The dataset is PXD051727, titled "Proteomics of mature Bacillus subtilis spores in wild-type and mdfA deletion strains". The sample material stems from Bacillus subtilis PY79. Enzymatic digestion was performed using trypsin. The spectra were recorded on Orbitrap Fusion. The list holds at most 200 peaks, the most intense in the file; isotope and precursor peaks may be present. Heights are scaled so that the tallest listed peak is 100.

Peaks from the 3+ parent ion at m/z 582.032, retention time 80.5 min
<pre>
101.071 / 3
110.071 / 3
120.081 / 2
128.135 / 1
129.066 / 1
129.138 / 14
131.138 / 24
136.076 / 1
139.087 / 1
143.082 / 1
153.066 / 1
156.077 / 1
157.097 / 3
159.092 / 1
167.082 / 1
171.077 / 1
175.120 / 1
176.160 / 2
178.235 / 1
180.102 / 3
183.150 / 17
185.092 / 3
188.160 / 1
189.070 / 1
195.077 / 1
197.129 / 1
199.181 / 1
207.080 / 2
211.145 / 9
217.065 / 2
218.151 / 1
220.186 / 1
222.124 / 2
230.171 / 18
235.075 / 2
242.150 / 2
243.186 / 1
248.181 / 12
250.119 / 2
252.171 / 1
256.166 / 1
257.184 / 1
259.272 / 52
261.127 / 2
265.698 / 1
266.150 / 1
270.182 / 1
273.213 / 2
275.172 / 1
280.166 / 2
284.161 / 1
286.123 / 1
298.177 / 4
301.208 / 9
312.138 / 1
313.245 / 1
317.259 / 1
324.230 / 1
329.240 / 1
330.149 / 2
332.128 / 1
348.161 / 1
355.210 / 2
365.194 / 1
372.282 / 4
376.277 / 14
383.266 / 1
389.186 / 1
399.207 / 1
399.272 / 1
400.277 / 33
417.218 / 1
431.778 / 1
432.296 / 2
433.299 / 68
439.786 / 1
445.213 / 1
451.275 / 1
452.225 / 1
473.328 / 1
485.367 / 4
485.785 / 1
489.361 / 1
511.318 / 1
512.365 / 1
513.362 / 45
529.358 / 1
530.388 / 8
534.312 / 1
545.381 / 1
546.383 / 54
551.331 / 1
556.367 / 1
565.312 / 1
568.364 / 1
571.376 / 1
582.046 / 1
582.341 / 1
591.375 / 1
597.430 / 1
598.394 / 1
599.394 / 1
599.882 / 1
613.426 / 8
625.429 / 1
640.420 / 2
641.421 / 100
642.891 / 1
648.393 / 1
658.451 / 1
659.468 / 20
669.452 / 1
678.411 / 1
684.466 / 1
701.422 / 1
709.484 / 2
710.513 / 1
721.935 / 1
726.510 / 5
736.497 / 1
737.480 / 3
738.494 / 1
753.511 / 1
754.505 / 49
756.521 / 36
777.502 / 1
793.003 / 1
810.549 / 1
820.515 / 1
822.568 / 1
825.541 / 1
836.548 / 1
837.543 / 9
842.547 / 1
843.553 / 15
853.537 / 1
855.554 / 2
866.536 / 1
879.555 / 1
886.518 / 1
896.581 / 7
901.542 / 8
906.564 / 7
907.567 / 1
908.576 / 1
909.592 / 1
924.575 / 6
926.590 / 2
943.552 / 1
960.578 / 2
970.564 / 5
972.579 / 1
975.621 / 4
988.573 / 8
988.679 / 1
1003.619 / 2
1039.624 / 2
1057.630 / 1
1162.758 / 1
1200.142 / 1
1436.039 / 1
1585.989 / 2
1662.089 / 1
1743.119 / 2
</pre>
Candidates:
1. [TMT6plex]-AVIQLM[Oxidation]SPLLGK[TMT6plex] [99%]
Formula: C74[13C]8H144N16[15N]2O20S; Cleavages seen: 11 of 11; From protein: Uncharacterized protein YlbA (ylbA, O34743); Position in protein: 70-81; Observed mass: 1743.074 Da
Peak labels: 101.071 imm(Q); 128.135 tag reporter; 129.138 tag reporter; 131.138 tag reporter; 157.097 int(SP-CO); 167.082 int(SP-H2O); 183.150 int(PL-CO); 185.092 int(SP); 207.080 int(M[Oxidation]S-CO); 211.145 int(PL); 217.065 int(M[Oxidation]S-H2O); 230.171 tag ion; 235.075 int(M[Oxidation]S); 242.150 int(IQ); 261.127 int(LM[Oxidation]); 273.213 a1; 280.166 int(SPL-H2O); 298.177 int(SPL); 301.208 b1; 324.230 int(PLL); 330.149 int(LM[Oxidation]S-H2O); 332.128 int(M[Oxidation]SP); 348.161 int(LM[Oxidation]S); 372.282 a2; 376.277 y1; 389.186 int(QLM[Oxidation]); 400.277 b2; 433.299 y2; 445.213 int(LM[Oxidation]SP); 485.367 a3; 513.362 b3; 529.358 y3-NH3; 546.383 y3; 613.426 a4; 641.421 b4; 659.468 y4; 726.510 a5; 736.497 b5-H2O; 737.480 b5-NH3; 754.505 b5; 756.521 y5; 825.541 y6-H2O; 837.543 b6-CH4SO; 843.553 y6; 901.542 b6; 924.575 b7-CH4SO; 926.590 y7-CH4SO; 960.578 a7; 970.564 b7-H2O; 972.579 y7-H2O; 988.573 b7